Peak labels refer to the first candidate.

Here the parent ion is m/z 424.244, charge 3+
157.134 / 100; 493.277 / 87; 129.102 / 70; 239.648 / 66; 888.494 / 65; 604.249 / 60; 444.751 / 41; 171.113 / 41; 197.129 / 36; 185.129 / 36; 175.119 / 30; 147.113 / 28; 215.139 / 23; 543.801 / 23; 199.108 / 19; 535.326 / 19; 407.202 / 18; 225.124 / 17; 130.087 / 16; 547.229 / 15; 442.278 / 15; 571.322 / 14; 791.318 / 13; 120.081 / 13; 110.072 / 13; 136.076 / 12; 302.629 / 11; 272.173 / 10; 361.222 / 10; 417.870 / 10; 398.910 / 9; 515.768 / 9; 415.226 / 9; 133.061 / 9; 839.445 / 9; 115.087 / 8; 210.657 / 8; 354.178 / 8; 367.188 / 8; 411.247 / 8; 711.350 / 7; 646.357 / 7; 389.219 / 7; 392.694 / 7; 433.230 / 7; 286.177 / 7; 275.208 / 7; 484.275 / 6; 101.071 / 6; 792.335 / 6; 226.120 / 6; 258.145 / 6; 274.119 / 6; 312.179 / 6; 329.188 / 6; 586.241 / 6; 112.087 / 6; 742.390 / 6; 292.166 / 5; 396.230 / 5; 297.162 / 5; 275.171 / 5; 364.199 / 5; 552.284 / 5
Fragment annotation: y1 +K = 147.113, y2 +K = 275.208, y4 +PY = 535.326, y7 +PQQ = 888.494, y7++ = 444.751, y8++ +P = 493.277, y8+++ = 329.188, y9++ +T = 543.801, b2 +AI = 185.129, b3 +T = 286.177, y1-H2O = 129.102, y1-NH3 = 130.087, y5-NH3 = 646.357, a2 = 157.134, internal PQQ = 354.178, internal PYK = 389.219, internal PPQQPY = 711.350, internal PQQPYK = 742.390, imm Q = 101.071, imm Y = 136.076
First choice: AITPPQQPYKK
Conf.: high
Modified residues: none | Chemical formula: C59H95N15O16 | Calculated monoisotopic mass: 1269.7081 Da | Bond coverage: 6 of 10 | Taxon: Homo sapiens | Observed mass: 1269.710 Da

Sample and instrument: Material from Homo sapiens was analysed. Experimental condition: material: cultured breast cancer cells. The digesting enzyme was trypsin. Spectra were acquired by HCD fragmentation.